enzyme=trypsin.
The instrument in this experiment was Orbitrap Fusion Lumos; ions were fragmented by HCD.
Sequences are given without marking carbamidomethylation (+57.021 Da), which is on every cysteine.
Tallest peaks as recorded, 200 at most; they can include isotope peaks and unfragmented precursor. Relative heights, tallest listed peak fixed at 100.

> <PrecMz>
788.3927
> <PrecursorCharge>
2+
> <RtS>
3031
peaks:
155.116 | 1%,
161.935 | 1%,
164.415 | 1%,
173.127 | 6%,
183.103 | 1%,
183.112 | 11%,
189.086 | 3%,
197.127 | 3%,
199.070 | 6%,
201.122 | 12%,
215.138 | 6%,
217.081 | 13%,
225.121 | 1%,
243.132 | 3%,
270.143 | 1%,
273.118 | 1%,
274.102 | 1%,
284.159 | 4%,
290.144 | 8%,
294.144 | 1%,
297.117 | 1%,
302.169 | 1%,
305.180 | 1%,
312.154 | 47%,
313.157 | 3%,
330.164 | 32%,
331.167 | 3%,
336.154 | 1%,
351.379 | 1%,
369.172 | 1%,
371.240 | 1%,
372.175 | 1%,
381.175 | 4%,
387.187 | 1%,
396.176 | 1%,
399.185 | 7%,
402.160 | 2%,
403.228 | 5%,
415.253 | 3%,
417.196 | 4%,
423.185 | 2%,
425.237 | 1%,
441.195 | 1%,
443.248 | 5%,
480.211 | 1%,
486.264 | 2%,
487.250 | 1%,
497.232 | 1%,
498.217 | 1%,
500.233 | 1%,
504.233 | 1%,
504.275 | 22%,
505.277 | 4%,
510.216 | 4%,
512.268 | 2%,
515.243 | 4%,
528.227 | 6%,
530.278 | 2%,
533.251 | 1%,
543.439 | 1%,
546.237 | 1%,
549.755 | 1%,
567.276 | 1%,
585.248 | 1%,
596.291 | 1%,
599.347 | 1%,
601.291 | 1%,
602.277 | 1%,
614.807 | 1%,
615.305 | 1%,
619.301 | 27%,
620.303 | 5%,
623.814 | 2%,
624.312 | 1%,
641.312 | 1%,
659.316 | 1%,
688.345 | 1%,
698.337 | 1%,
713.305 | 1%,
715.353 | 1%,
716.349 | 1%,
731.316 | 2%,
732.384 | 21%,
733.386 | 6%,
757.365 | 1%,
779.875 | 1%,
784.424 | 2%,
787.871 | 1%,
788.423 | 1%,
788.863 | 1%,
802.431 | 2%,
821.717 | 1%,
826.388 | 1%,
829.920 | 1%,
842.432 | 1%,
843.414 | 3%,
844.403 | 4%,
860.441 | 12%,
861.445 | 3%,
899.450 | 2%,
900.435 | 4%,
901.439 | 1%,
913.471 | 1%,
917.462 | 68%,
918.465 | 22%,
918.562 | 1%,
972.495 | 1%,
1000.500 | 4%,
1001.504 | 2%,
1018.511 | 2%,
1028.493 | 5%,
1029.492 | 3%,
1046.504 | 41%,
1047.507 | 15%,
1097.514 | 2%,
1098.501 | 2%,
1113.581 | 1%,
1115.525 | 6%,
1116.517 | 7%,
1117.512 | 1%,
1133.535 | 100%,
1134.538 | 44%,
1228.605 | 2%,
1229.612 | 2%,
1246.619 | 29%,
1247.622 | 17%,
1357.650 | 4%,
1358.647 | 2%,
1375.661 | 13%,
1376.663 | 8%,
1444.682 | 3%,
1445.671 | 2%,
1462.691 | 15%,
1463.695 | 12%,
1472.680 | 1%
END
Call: ISELSEGQIDTLRD [very strong]
Modified residues: none | Elemental formula: C65H110N18O27 | Calculated monoisotopic mass: 1574.7788 Da | Mass error: -5.0 ppm | Matched intensity: 89% | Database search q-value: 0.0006 | Precursor neutral mass: 1574.771 Da | Order not fixed by the main ion series: R13-D14
What each peak is: 290.144 [y2], 403.228 [y3], 504.275 [y4], 619.301 [y5], 732.384 [y6], 860.441 [y7], 917.462 [y8], 1046.504 [y9], 1133.535 [y10], 567.276 [y10++], 1246.619 [y11], 623.814 [y11++], 1375.661 [y12], 1462.691 [y13], 201.122 [b2], 330.164 [b3], 443.248 [b4], 530.278 [b5], 659.316 [b6], 844.403 [b8], 273.118 [y2-NH3], 486.264 [y4-H2O], 487.250 [y4-NH3], 601.291 [y5-H2O], 602.277 [y5-NH3], 715.353 [y6-NH3], 842.432 [y7-H2O], 843.414 [y7-NH3], 899.450 [y8-H2O], 900.435 [y8-NH3], 1028.493 [y9-H2O], 515.243 [y9-NH3++], 1115.525 [y10-H2O], 1116.517 [y10-NH3], 1228.605 [y11-H2O], 614.807 [y11-H2O++], 1357.650 [y12-H2O], 1444.682 [y13-H2O], 183.112 [b2-H2O], 312.154 [b3-H2O], 425.237 [b4-H2O], 512.268 [b5-H2O], 641.312 [b6-H2O], 698.337 [b7-H2O], 826.388 [b8-H2O], 173.127 [a2], 302.169 [a3], 415.253 [a4], 779.875 [prec-NH3++], 189.086 [int(SE-CO)], 197.127 [int(TL-H2O)], 199.070 [int(SE-H2O)], 215.138 [int(TL)], 217.081 [int(SE)], 225.121 [int(EL-H2O)], 243.132 [int(EL)], 274.102 [int(SEG)], 371.240 [int(TLR)], 387.187 [int(LSEG)], 402.160 [int(SEGQ)], 417.196 [int(SELS)], 313.157 [b3-H2O iso1], 331.167 [b3 iso1], 505.277 [y4 iso1], 615.305 [y11-H2O++ iso1], 620.303 [y5 iso1], 624.312 [y11++ iso1], 733.386 [y6 iso1], 861.445 [y7 iso1], 901.439 [y8-NH3 iso1], 918.465 [y8 iso1], 1029.492 [y9-H2O iso1], 1047.507 [y9 iso1], 1117.512 [y10-NH3 iso1], 1134.538 [y10 iso1], 1229.612 [y11-H2O iso1], 1247.622 [y11 iso1], 1358.647 [y12-H2O iso1], 1376.663 [y12 iso1], 1463.695 [y13 iso1]